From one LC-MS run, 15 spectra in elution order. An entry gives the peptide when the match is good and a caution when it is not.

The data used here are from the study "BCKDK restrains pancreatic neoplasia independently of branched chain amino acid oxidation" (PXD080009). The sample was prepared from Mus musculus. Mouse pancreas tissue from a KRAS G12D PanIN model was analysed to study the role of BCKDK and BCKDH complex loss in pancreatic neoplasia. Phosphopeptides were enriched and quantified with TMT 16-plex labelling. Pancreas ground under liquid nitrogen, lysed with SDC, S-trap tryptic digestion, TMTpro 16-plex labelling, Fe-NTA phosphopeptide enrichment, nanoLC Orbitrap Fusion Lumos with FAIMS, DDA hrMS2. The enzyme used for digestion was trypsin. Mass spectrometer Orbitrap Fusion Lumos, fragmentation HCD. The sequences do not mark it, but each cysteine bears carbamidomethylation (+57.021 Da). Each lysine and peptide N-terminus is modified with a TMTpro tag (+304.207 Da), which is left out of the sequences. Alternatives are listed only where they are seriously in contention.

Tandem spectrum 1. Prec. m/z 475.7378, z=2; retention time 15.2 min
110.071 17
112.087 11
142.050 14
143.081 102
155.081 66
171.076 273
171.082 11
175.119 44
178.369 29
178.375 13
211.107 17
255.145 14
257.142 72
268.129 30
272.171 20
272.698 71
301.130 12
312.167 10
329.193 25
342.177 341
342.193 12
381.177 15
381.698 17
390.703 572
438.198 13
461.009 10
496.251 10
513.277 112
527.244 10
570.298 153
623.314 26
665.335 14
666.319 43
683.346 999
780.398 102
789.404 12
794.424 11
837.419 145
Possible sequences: unassigned
Neutral mass: 949.461 Da

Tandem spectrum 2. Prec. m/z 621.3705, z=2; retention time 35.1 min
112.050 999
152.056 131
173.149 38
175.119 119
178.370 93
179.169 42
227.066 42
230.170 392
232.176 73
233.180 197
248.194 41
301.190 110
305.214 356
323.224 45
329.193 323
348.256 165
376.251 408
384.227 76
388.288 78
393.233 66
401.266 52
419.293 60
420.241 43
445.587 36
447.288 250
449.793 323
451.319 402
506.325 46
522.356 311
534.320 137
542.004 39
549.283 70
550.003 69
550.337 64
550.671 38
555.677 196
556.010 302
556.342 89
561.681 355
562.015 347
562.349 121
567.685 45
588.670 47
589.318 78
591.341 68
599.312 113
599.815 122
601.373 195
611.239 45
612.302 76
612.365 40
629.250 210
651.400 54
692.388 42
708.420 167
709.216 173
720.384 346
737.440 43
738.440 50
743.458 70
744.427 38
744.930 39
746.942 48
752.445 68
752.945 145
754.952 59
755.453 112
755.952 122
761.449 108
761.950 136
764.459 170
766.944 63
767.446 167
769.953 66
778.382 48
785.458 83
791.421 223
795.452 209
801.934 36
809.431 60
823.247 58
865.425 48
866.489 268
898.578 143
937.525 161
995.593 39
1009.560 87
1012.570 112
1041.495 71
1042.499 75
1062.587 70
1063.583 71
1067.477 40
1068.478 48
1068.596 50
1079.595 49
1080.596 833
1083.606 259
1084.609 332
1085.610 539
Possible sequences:
#1 AASGEAK (80%)
Neutral mass: 1240.726 Da
What each peak is:
mz,ion
305.214,tag ion
348.256,a1
376.251,b1
419.293,a2
447.288,b2
451.319,y1
506.325,a3
522.356,y2
534.320,b3
591.341,b4
612.365,precursor-H2O²⁺
651.400,y3
692.388,a5
708.420,y4
720.384,b5
791.421,b6
795.452,y5
866.489,y6

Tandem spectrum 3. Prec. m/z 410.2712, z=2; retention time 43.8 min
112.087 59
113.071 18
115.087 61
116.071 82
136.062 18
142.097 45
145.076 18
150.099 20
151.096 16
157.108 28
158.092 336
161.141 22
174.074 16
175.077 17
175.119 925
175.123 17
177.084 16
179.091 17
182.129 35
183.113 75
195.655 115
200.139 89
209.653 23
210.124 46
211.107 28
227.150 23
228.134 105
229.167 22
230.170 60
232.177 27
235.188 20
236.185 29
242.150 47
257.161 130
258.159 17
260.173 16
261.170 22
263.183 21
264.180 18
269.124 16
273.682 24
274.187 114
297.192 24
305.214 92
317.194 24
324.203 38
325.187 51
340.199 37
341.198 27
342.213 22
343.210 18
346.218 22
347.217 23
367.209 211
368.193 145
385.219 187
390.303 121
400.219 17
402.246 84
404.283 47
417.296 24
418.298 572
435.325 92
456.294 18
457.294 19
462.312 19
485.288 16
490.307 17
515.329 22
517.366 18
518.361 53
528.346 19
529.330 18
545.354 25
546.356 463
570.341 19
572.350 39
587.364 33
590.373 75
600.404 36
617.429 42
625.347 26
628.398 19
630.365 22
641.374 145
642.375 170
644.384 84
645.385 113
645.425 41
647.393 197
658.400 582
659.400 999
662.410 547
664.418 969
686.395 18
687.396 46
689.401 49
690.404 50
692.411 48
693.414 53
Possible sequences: no peptide assigned
Neutral mass: 818.528 Da

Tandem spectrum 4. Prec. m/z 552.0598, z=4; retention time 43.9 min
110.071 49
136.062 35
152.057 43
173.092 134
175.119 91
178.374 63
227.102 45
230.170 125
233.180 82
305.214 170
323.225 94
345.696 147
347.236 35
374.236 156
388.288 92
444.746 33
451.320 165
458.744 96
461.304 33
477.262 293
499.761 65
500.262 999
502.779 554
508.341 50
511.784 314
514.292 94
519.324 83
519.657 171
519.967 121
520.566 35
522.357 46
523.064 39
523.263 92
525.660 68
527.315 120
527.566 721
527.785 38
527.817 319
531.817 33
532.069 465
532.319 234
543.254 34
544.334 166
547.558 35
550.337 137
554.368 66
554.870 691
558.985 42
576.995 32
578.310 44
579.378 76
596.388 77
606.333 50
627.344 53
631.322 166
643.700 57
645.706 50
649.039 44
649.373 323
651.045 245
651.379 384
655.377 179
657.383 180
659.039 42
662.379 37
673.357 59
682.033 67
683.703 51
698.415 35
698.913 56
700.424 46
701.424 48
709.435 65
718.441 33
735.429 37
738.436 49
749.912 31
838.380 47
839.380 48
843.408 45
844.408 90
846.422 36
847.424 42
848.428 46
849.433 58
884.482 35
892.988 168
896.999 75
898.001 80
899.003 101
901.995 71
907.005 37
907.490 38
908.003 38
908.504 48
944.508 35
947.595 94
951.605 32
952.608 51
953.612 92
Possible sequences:
#1 GDGRPET[Phospho]PKQK (75%)
Neutral mass: 2204.210 Da
What each peak is:
mz,ion
305.214,tag ion
345.696,b4²⁺
451.320,y1
458.744,b6²⁺
477.262,b2
500.262,b7-H3PO4²⁺
527.566,precursor-H3PO4⁴⁺
527.817,precursor-H3PO4⁴⁺ M+1
547.558,precursor-H2O⁴⁺
554.870,y4²⁺
576.995,y9³⁺
579.378,y2
596.388,y5-H3PO4²⁺
673.357,b4-NH3
709.435,y7-H3PO4²⁺
749.912,y7-NH3²⁺

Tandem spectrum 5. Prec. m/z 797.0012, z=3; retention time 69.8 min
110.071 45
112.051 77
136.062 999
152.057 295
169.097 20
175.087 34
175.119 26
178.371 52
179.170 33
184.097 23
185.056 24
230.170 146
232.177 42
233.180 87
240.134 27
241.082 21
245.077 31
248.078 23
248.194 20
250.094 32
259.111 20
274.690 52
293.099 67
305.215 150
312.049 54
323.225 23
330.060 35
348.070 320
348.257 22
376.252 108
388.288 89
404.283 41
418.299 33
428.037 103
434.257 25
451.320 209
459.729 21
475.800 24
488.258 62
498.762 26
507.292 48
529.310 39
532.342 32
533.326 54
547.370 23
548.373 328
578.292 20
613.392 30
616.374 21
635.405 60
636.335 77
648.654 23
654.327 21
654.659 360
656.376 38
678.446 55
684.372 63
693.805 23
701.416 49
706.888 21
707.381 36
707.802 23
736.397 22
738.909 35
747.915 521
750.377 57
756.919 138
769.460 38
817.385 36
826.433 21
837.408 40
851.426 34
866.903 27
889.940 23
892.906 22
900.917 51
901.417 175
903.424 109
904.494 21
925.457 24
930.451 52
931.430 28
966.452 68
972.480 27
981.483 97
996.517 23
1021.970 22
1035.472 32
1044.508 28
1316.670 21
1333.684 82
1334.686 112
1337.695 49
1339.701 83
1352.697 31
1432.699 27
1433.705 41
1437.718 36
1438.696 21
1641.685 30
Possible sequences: no peptide assigned
Neutral mass: 2387.982 Da

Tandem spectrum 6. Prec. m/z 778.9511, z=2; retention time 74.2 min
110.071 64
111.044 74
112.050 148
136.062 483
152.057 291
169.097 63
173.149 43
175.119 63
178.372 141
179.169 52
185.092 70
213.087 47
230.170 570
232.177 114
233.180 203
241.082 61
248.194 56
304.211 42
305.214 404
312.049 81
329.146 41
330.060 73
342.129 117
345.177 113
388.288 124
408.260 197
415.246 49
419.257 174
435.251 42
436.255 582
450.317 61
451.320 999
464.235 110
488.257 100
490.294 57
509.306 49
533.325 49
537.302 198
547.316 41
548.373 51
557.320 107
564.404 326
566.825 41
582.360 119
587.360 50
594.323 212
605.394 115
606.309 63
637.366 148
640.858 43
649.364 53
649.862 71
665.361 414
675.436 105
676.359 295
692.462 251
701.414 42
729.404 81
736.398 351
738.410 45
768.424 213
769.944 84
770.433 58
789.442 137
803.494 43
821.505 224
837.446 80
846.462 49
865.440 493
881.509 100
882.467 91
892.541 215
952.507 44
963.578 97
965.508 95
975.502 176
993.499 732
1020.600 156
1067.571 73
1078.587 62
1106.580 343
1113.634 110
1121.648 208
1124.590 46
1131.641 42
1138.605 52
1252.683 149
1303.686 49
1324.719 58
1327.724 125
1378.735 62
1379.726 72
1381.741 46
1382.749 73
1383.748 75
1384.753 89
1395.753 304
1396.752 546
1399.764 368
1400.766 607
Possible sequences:
#1 MAAAESQLK (60%)
Neutral mass: 1555.888 Da
What each peak is:
mz,ion
305.214,tag ion
408.260,a1
436.255,b1
451.320,y1
490.294,y6²⁺
564.404,y2
649.364,b4
675.436,y3-NH3
692.462,y3
769.944,precursor-H2O²⁺
770.433,precursor-NH3²⁺
837.446,a6
865.440,b6
965.508,a7
993.499,b7
1078.587,a8
1106.580,b8
1121.648,y8

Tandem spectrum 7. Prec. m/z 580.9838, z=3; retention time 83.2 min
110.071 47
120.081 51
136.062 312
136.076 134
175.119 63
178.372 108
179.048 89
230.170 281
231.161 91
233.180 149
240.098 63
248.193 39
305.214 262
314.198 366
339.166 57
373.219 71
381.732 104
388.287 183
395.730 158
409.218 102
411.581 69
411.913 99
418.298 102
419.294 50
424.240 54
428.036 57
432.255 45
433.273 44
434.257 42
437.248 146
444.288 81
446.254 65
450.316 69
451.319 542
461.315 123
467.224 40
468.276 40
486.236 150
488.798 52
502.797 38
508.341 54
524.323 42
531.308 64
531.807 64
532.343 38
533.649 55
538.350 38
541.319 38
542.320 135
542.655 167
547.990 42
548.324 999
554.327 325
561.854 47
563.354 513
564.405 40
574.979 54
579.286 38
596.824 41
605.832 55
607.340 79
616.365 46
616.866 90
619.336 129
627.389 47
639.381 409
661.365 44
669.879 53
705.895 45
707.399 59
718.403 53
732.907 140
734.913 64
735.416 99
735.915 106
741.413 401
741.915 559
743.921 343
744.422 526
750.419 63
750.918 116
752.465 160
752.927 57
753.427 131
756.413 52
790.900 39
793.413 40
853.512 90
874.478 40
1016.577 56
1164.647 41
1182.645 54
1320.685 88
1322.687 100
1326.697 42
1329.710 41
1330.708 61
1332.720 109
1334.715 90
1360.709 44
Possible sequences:
#1 RPS[Phospho]YTLGMK (98%)
Molecular formula: C62[13C]14H128N15[15N]4O22PS; Mass error: +0.3 ppm; Cleavages seen: 6 of 8; Neutral mass: 1739.930 Da
What each peak is:
mz,ion
136.076,immonium Y
231.161,b1²⁺
305.214,tag ion
314.198,b3-H3PO4²⁺
395.730,b4-H3PO4²⁺
446.254,b5-H3PO4²⁺
451.319,y1
461.315,b1
486.236,b5-H2O²⁺
502.797,b6-H3PO4²⁺
531.308,b7-H3PO4²⁺
531.807,b7-H3PO4²⁺ M+1
548.324,precursor-H3PO4³⁺
574.979,precursor-H2O³⁺
596.824,b8-H3PO4²⁺
627.389,b3-H3PO4
639.381,y3
752.465,y4
853.512,y5
1016.577,y6
1182.645,y8-H3PO4

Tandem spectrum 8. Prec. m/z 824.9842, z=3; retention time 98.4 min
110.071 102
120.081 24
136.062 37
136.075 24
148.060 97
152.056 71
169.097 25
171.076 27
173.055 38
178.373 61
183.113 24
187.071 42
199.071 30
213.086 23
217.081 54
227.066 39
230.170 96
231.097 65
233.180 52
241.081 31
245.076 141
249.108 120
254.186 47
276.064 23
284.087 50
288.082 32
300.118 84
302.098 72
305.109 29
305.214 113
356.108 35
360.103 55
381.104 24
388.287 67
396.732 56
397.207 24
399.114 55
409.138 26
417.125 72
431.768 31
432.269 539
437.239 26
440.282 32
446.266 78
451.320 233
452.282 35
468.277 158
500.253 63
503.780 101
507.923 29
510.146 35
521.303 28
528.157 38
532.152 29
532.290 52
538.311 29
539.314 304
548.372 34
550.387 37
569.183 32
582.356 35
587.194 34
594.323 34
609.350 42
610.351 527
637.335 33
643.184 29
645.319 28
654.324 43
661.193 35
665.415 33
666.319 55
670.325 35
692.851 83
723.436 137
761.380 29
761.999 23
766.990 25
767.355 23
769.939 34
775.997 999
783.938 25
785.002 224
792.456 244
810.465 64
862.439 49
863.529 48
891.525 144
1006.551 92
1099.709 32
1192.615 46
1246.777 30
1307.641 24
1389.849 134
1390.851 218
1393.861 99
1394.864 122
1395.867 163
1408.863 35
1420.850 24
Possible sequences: not identified
Neutral mass: 2471.931 Da

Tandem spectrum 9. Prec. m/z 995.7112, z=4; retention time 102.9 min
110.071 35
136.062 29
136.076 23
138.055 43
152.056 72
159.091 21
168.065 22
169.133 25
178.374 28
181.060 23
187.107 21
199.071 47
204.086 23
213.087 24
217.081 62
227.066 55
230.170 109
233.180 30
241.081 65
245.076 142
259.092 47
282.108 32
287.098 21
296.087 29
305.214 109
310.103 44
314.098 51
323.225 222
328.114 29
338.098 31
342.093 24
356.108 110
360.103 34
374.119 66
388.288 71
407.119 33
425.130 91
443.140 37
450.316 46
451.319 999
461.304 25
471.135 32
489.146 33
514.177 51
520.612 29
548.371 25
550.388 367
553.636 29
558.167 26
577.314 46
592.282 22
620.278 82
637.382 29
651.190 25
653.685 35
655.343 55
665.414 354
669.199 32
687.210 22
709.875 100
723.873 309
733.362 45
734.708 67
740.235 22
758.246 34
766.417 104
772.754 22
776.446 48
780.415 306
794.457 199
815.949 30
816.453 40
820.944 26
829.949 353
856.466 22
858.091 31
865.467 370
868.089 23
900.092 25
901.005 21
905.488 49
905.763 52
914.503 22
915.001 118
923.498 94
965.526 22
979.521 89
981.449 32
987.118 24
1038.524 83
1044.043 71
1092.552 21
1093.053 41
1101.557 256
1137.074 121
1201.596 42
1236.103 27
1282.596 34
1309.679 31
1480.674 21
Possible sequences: none found
Neutral mass: 3978.816 Da

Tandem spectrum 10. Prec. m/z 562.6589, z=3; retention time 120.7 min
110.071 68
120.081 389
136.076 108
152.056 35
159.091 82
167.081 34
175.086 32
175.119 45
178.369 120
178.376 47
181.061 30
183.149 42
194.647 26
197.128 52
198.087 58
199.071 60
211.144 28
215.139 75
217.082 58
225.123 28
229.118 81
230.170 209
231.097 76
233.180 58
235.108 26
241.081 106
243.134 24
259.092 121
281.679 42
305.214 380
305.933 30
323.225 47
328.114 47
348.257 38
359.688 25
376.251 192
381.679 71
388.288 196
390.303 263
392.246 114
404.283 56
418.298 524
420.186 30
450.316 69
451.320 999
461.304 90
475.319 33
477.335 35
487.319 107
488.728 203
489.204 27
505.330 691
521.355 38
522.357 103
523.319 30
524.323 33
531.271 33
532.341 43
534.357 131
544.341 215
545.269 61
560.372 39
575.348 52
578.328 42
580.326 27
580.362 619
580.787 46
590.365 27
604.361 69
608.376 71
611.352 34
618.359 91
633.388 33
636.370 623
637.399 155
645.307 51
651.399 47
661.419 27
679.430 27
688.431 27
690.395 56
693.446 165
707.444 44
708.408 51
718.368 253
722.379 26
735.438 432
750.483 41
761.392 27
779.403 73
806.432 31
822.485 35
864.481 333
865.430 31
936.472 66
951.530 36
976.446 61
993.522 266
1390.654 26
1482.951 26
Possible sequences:
#1 ISMVEELEK (99%)
Molecular formula: C62[13C]14H130N12[15N]4O23S; Mass error: -1.1 ppm; Cleavages seen: 8 of 8; Neutral mass: 1684.955 Da
What each peak is:
mz,ion
215.139,int(EL-CO)
225.123,int(EL-H2O)
229.118,int(VE)
231.097,int(EE-CO)
241.081,int(EE-H2O)
243.134,int(EL)
259.092,int(EE)
281.679,y2-H2O²⁺
305.214,tag ion
390.303,a1
418.298,b1
451.320,y1
477.335,a2
487.319,b2-H2O
489.204,int(MVEE)
505.330,b2
580.362,y2
608.376,a3
618.359,b3-H2O
636.370,b3
693.446,y3
707.444,a4
735.438,b4
822.485,y4
864.481,b5
951.530,y5
993.522,b6

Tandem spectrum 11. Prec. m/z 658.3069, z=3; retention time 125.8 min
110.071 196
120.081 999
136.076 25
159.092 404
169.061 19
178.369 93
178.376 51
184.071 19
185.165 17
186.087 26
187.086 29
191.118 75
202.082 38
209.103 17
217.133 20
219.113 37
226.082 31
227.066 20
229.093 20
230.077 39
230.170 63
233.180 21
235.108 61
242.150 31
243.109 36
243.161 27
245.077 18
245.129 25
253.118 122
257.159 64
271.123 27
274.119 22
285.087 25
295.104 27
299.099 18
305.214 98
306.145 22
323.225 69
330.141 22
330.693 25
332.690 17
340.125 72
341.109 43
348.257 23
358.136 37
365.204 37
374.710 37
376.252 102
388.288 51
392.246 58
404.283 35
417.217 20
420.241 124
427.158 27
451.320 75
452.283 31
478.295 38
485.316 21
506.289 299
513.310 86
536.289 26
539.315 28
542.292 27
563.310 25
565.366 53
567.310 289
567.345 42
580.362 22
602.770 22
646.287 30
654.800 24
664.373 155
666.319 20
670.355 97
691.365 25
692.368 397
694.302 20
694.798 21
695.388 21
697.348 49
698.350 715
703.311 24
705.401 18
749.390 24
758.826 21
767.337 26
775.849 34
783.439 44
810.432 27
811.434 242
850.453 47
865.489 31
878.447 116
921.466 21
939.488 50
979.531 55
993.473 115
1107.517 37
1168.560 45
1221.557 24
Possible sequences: no reliable match
Neutral mass: 1971.899 Da

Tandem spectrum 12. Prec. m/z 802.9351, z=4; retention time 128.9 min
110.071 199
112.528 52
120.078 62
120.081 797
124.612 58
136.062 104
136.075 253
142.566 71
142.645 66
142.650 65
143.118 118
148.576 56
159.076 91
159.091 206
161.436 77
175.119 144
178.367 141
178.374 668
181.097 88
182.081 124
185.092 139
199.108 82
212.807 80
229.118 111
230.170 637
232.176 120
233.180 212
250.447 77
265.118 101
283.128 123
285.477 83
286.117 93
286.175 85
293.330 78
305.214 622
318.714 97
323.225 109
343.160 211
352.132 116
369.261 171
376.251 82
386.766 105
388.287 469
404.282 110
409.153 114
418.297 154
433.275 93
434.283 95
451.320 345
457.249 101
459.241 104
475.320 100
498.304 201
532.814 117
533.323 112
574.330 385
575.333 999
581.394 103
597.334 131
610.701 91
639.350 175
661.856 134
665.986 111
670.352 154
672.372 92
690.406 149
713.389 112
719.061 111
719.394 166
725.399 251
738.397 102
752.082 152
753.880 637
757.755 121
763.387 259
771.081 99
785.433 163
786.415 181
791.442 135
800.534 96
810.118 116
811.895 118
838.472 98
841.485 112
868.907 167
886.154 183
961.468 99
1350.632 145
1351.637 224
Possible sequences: not identified
Neutral mass: 3207.711 Da

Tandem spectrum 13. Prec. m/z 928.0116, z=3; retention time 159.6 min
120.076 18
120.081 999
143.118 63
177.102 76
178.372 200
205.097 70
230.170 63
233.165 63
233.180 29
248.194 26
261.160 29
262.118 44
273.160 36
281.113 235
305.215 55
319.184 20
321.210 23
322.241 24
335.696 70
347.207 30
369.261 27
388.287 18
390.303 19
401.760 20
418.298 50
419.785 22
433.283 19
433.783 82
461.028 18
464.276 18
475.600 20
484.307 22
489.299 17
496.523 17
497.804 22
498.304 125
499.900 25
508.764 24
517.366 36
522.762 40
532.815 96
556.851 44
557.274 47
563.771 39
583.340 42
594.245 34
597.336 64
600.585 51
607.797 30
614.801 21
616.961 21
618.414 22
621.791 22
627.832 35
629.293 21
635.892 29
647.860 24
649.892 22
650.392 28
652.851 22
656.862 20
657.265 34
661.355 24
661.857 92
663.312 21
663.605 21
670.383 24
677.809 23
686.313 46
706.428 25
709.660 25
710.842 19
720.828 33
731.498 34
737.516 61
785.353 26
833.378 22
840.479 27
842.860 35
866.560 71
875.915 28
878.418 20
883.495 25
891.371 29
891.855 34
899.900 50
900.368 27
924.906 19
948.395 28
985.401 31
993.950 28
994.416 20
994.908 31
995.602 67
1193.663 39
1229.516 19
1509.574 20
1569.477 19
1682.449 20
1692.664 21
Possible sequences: no peptide assigned
Neutral mass: 2781.013 Da

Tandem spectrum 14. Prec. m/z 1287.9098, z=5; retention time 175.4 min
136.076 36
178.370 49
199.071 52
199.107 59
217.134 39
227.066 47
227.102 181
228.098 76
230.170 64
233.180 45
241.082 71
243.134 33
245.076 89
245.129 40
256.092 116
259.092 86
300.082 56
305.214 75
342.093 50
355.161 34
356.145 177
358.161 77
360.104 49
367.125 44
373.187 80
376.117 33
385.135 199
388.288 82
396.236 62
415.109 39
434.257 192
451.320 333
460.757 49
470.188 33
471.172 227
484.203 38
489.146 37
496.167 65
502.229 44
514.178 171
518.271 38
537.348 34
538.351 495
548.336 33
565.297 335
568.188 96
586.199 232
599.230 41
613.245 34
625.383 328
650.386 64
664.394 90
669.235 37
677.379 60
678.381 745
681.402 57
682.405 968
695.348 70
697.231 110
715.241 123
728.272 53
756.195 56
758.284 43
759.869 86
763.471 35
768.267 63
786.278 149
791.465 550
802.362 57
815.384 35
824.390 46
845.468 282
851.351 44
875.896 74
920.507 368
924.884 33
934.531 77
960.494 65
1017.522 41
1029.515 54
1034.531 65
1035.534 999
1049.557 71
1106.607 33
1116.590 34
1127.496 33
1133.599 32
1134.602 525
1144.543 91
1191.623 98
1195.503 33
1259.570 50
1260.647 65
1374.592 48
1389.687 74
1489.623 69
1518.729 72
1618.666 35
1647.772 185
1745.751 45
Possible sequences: not identified
Neutral mass: 6434.513 Da

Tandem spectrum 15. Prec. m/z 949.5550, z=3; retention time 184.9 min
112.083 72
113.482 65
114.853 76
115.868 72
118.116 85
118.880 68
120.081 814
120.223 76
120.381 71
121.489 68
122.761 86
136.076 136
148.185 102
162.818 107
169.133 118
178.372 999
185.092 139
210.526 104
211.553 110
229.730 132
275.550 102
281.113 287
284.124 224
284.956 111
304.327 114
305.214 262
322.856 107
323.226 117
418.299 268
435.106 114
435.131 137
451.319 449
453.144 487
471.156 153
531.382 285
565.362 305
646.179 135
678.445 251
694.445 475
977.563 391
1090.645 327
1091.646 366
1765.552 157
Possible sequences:
#1 LLYPADIPVGNDQLLELLNK (90%)
Molecular formula: C119[13C]14H218N26[15N]4O37; Mass error: -0.7 ppm; Cleavages seen: 8 of 19; Neutral mass: 2845.643 Da
What each peak is:
mz,ion
136.076,immonium Y
284.124,int(PAD)
305.214,tag ion
418.299,b1
451.319,y1
531.382,b2
565.362,y2
678.445,y3
694.445,b3
977.563,b6
1090.645,b7
1091.646,b7 M+1